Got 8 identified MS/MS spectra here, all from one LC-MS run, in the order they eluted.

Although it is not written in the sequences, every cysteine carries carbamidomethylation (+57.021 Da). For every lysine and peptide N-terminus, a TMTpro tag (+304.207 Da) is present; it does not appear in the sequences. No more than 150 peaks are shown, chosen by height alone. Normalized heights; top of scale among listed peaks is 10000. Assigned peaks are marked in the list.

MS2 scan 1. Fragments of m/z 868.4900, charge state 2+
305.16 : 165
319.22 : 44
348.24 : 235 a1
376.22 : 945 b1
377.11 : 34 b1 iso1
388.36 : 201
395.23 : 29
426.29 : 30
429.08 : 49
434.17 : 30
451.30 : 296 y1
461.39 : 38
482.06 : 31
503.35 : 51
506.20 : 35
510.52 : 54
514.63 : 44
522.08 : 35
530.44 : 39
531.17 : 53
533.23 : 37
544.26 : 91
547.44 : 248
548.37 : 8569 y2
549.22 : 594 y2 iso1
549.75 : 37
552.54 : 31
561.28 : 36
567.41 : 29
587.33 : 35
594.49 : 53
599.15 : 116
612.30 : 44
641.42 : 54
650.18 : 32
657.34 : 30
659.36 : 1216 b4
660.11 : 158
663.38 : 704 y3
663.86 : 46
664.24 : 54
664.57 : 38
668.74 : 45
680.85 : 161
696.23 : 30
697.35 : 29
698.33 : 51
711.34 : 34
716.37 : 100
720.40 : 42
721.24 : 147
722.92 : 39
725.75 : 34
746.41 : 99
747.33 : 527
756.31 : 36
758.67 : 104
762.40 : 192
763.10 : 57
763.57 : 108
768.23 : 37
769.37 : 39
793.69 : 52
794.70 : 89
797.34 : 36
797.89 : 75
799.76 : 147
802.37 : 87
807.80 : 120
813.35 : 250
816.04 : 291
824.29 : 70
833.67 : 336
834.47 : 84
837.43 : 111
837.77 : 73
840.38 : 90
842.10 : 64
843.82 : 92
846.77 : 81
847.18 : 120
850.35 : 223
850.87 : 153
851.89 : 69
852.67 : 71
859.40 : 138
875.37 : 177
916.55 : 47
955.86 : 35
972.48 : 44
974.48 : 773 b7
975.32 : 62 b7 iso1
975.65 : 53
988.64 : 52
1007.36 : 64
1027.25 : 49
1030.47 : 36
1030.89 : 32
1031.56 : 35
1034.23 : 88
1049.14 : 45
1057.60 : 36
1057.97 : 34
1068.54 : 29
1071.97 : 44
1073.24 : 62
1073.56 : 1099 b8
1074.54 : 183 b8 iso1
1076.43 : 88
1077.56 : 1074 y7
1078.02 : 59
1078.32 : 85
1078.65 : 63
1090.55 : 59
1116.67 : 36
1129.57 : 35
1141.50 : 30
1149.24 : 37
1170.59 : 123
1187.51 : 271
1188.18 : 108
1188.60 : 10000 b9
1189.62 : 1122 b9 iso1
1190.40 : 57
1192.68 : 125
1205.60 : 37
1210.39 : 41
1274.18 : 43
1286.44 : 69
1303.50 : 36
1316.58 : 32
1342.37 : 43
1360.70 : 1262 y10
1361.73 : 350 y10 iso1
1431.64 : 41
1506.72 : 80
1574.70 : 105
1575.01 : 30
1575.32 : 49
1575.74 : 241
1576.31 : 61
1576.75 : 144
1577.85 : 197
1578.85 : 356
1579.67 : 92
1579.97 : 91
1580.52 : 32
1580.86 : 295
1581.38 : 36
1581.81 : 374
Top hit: APADSEVVDPK (0.99)
Precursor mass error: +0.3 ppm
Backbone bonds with an ion: 6 of 10
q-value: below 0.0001
Precursor neutral mass: 1734.965 Da

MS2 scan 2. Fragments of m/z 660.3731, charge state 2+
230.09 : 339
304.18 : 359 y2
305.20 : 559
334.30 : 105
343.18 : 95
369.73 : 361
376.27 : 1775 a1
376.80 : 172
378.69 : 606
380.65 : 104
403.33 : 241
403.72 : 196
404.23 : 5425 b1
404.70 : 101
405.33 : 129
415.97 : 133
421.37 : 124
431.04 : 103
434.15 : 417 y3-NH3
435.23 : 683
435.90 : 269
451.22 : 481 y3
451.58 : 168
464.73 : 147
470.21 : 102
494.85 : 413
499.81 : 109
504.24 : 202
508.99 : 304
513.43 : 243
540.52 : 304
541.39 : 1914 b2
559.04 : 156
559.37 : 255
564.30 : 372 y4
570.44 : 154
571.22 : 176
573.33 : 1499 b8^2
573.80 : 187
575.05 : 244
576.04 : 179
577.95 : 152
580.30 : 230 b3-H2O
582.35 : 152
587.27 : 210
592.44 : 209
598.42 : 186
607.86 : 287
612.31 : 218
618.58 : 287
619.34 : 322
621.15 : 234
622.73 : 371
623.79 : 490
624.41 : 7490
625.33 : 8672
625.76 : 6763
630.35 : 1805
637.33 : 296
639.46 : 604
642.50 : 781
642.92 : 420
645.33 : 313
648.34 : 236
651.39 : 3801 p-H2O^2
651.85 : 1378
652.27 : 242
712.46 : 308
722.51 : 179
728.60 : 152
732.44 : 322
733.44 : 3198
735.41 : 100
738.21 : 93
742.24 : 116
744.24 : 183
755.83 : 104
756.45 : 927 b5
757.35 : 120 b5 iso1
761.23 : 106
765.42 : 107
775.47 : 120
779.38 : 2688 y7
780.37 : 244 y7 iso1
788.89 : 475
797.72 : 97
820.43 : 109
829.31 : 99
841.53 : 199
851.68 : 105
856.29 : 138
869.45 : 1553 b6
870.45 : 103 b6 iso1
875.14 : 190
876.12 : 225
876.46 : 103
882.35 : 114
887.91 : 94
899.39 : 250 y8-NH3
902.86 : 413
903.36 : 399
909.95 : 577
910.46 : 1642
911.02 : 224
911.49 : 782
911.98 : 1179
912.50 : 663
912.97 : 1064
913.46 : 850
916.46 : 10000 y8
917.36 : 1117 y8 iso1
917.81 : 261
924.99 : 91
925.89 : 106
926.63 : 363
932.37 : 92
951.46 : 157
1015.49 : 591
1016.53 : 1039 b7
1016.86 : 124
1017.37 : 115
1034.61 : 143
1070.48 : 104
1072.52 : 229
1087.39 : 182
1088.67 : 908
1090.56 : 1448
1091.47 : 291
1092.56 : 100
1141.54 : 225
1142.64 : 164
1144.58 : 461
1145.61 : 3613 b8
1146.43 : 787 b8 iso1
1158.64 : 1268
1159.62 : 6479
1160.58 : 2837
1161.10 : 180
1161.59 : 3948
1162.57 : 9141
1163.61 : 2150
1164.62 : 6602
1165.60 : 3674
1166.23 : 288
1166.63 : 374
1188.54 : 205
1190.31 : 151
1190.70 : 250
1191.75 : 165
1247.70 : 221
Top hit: VHGSALFER (0.99)
Precursor mass error: -0.1 ppm
Backbone bonds with an ion: 6 of 8
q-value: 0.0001
Precursor neutral mass: 1318.732 Da

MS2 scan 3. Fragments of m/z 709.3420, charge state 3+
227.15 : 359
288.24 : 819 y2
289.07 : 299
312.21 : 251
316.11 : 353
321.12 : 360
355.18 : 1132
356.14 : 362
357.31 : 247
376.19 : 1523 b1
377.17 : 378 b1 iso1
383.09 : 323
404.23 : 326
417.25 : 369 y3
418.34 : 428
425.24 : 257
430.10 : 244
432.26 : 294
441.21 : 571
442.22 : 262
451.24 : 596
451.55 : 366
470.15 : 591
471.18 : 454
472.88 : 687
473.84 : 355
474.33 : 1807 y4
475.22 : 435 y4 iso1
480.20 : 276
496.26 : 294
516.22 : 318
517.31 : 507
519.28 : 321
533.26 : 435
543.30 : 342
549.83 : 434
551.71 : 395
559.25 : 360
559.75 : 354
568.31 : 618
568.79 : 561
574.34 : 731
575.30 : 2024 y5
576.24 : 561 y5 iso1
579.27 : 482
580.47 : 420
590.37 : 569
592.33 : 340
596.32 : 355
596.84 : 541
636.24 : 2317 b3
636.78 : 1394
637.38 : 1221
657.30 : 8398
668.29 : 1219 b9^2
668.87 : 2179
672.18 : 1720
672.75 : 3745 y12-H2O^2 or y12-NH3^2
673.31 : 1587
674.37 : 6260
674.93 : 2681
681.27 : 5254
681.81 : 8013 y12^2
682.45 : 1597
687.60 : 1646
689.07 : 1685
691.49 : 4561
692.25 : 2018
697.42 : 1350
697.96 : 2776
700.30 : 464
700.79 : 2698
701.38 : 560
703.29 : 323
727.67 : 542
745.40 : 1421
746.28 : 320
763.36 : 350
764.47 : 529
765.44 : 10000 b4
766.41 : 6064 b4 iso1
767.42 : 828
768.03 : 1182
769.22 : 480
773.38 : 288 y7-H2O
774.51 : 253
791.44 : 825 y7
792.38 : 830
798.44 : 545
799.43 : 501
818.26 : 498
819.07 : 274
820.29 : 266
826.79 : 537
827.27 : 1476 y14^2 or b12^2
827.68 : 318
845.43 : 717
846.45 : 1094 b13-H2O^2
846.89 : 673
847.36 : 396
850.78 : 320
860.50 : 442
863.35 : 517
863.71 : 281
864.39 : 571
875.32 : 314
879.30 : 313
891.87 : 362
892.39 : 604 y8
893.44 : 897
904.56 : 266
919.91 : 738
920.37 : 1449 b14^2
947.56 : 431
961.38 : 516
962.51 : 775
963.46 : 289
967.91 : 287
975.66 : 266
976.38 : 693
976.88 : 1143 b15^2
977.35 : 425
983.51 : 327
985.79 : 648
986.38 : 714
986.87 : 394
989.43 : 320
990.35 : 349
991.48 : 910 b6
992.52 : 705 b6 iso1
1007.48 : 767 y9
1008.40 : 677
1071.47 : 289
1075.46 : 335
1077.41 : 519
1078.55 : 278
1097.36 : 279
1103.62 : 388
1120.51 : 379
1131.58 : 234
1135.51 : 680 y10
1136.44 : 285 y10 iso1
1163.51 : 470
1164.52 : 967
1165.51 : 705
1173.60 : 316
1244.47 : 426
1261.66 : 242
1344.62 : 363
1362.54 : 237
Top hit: APYEPEQDTSETGELR (0.99)
Precursor mass error: -4.4 ppm
Backbone bonds with an ion: 12 of 15
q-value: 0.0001
Precursor neutral mass: 2125.004 Da

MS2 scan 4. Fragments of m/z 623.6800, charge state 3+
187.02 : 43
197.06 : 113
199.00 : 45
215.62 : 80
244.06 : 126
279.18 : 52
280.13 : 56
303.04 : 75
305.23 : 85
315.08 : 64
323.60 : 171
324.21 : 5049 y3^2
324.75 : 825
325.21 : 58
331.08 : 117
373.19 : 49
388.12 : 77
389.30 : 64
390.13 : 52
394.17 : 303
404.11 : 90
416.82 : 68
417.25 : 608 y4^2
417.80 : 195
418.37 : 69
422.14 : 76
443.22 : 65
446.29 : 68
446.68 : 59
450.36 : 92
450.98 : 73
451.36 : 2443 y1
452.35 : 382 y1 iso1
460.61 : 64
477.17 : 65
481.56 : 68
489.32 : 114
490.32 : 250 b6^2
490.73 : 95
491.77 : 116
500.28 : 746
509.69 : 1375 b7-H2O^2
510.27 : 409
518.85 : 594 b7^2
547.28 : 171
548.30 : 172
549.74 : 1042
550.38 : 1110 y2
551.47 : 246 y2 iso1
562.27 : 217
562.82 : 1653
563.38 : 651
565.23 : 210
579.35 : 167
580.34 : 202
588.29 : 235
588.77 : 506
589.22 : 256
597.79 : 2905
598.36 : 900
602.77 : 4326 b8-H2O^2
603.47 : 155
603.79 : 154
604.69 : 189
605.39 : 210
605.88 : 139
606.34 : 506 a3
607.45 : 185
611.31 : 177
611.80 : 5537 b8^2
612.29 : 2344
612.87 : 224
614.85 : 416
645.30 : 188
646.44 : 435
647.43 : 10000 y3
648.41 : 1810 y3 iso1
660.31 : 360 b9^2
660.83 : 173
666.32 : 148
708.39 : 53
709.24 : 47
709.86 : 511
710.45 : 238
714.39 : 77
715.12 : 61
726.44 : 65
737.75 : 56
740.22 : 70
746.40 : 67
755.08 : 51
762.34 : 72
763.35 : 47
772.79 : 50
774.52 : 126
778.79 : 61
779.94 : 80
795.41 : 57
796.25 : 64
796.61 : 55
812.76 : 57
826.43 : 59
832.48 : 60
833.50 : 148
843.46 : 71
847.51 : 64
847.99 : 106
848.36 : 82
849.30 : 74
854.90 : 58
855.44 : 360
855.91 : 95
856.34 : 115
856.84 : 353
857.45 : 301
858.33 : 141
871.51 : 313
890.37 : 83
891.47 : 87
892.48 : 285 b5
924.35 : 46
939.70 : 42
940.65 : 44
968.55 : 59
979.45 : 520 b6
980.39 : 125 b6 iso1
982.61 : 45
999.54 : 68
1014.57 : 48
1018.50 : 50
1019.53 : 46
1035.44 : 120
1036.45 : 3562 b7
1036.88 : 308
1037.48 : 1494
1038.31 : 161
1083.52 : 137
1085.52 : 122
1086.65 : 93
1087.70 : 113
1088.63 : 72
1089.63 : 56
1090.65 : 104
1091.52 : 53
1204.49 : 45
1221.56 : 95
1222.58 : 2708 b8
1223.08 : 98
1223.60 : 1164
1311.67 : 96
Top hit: EISEESGWPVK (0.99)
Precursor mass error: +0.3 ppm
Backbone bonds with an ion: 6 of 10
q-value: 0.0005
Precursor neutral mass: 1868.018 Da

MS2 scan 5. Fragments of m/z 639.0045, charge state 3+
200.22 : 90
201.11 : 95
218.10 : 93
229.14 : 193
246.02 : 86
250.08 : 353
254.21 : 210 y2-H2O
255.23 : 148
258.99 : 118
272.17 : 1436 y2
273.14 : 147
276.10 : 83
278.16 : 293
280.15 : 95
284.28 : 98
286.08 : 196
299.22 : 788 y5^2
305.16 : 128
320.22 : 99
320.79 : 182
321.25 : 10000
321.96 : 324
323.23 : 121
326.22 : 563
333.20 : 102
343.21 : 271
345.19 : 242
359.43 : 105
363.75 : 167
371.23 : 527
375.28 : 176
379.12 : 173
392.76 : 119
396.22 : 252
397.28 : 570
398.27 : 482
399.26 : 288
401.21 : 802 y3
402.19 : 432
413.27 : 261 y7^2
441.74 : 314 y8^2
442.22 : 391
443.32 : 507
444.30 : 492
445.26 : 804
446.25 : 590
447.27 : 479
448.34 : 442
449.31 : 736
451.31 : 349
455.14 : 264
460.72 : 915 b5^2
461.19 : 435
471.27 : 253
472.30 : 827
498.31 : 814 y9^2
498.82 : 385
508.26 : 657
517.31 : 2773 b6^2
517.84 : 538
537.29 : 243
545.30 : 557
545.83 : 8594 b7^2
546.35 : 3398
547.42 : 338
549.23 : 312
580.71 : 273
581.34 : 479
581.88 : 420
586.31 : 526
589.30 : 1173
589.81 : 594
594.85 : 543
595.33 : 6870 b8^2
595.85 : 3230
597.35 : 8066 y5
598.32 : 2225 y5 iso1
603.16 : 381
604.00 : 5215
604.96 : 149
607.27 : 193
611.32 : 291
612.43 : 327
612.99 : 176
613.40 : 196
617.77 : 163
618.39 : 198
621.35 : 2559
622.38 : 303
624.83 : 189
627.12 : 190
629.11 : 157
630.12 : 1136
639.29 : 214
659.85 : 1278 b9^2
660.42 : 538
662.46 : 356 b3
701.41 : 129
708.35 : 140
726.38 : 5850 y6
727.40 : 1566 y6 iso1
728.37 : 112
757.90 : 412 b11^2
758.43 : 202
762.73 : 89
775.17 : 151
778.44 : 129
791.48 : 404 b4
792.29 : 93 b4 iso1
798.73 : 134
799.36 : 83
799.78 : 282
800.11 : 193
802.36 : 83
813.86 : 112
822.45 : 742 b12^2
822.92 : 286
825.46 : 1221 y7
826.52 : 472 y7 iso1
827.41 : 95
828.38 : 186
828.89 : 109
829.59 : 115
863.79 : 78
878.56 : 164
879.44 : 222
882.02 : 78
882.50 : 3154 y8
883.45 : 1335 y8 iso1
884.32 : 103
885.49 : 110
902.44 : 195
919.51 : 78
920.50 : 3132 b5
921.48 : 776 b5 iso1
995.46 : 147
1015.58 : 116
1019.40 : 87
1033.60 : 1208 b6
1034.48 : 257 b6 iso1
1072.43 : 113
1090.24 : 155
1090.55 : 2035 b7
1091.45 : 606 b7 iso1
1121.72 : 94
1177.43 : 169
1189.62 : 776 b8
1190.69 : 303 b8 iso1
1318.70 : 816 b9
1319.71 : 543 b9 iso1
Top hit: ELDEELGVEPVEPR (0.99)
Precursor mass error: +0.5 ppm
Backbone bonds with an ion: 9 of 13
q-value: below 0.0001
Precursor neutral mass: 1913.992 Da

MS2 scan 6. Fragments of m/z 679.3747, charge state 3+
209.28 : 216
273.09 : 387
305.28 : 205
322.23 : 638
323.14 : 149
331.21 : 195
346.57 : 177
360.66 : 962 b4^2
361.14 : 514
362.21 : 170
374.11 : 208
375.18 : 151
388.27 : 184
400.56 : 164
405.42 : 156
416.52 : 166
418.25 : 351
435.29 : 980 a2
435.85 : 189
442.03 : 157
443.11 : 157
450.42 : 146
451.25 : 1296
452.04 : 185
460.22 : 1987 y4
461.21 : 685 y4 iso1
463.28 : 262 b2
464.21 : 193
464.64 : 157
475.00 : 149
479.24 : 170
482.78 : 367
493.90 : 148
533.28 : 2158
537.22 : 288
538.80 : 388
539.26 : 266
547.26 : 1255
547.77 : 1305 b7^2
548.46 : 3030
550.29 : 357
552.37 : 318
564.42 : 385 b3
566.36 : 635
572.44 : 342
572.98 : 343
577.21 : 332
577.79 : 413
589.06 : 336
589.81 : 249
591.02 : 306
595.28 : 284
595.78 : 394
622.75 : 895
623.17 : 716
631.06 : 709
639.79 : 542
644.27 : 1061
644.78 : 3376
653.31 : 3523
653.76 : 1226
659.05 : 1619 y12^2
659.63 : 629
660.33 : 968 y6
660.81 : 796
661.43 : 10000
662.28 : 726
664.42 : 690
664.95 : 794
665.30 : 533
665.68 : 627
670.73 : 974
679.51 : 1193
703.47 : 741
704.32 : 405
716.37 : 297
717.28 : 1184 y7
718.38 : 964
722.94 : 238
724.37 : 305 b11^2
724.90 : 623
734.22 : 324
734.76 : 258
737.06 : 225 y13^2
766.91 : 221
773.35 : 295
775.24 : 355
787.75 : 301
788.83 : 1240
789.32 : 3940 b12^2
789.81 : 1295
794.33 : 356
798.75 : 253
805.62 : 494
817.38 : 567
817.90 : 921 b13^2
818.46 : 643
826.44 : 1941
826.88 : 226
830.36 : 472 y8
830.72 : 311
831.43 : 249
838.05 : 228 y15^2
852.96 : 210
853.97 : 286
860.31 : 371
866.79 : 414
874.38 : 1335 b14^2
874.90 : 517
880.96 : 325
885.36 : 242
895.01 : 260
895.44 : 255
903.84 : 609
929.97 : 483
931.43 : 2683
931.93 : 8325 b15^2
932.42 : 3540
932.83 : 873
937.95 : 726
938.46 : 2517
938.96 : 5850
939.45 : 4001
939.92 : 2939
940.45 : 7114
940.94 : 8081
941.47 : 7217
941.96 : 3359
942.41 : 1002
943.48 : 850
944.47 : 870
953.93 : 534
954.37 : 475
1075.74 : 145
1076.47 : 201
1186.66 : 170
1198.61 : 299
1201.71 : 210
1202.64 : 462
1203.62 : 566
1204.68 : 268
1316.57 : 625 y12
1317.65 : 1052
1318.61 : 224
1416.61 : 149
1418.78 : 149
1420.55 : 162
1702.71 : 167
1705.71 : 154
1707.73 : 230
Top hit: GTTRPFELLGAEGIDR (0.90)
Precursor mass error: -0.0 ppm
Backbone bonds with an ion: 13 of 15
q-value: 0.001
Precursor neutral mass: 2035.102 Da

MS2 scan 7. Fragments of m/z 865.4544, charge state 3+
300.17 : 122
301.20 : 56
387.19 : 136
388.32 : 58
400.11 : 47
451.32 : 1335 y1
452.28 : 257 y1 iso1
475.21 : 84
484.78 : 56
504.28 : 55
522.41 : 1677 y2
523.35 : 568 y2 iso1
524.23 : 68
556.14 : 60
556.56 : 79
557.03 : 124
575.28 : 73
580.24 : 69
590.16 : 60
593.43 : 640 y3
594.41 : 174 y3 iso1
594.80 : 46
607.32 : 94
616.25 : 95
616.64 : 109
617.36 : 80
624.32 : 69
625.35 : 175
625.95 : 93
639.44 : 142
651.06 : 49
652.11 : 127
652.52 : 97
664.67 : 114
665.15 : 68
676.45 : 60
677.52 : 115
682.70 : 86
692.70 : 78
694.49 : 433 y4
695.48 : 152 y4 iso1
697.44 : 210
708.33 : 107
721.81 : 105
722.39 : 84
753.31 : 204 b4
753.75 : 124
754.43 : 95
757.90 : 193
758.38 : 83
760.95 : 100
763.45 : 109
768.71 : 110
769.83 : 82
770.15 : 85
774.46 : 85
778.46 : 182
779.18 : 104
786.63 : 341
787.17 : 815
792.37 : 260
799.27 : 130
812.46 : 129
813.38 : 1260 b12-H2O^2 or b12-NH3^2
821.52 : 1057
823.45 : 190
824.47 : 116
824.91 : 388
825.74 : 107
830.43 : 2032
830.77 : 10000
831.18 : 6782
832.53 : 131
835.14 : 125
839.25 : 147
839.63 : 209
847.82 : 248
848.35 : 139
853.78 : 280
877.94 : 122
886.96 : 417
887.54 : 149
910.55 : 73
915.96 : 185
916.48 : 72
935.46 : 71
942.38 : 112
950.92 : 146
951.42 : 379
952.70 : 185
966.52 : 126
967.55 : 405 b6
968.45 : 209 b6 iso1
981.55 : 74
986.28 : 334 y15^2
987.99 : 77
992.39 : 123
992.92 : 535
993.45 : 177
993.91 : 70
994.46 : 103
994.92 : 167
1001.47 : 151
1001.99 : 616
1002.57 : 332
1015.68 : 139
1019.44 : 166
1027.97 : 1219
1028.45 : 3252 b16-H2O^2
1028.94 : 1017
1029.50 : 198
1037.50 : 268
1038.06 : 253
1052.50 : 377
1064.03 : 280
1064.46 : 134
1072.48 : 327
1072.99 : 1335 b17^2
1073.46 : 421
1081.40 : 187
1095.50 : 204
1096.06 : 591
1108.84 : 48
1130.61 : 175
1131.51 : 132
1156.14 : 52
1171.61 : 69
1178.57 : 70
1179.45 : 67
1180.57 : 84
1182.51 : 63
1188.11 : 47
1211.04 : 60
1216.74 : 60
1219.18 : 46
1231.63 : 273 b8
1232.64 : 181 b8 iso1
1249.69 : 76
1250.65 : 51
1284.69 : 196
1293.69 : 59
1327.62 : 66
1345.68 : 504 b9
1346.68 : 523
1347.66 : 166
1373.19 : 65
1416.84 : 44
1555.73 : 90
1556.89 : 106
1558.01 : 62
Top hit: DGFELTYTNPLSEETAAK (0.90)
Precursor mass error: +0.2 ppm
Backbone bonds with an ion: 9 of 17
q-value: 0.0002
Precursor neutral mass: 2593.341 Da

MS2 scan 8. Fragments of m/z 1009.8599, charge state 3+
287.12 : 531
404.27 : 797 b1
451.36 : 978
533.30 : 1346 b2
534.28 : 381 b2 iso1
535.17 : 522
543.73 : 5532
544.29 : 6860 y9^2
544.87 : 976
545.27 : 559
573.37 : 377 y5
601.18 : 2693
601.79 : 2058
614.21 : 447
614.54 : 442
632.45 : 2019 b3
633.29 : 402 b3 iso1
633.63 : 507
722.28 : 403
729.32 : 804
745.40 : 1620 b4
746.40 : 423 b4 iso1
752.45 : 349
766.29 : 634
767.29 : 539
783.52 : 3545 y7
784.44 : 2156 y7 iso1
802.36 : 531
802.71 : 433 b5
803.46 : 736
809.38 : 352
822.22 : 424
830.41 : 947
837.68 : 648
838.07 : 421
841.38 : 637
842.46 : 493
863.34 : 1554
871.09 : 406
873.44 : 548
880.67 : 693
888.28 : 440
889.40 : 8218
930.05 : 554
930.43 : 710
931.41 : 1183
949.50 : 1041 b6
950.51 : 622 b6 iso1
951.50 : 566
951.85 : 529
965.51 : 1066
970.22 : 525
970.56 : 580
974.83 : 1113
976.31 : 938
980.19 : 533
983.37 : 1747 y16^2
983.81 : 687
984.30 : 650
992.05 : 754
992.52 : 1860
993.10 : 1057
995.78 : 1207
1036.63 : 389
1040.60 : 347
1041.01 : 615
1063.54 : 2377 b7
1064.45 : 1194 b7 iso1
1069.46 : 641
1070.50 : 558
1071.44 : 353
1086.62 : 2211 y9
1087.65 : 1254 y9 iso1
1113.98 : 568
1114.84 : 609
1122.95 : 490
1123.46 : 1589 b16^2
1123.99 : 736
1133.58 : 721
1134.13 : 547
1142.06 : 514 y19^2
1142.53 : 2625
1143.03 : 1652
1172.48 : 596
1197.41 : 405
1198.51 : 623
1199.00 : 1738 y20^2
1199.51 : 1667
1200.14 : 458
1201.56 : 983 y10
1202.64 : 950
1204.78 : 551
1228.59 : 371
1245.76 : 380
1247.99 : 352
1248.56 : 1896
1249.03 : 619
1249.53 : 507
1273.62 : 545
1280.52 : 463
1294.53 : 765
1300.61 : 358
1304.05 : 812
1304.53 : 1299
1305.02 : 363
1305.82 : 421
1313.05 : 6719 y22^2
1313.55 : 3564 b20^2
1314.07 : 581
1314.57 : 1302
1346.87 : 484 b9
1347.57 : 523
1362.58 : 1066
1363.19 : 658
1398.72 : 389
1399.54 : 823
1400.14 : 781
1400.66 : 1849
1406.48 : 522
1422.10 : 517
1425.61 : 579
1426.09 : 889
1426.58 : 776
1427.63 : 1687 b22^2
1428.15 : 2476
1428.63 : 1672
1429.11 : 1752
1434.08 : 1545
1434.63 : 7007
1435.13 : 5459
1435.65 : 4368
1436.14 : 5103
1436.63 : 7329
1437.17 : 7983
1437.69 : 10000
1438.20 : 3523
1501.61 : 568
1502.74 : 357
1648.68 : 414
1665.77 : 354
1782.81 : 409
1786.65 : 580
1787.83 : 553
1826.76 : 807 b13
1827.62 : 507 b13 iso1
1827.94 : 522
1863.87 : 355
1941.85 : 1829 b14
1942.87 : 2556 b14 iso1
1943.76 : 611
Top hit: VEVIGFNPWYTTDDFRPLGNLNR (0.99)
Precursor mass error: +0.1 ppm
Backbone bonds with an ion: 14 of 22
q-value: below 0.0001
Precursor neutral mass: 3026.558 Da

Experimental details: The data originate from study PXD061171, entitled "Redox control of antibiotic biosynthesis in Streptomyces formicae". The origin of the sample is Streptomyces formicae. Recorded for this sample: material: whole-cell biomass; medium: SFM agar; time: 5 days growth. Proteolytic enzyme: trypsin. Instrument = Orbitrap Eclipse; fragmentation = CID. Low-resolution MS/MS; allow 0.5 m/z on fragment masses.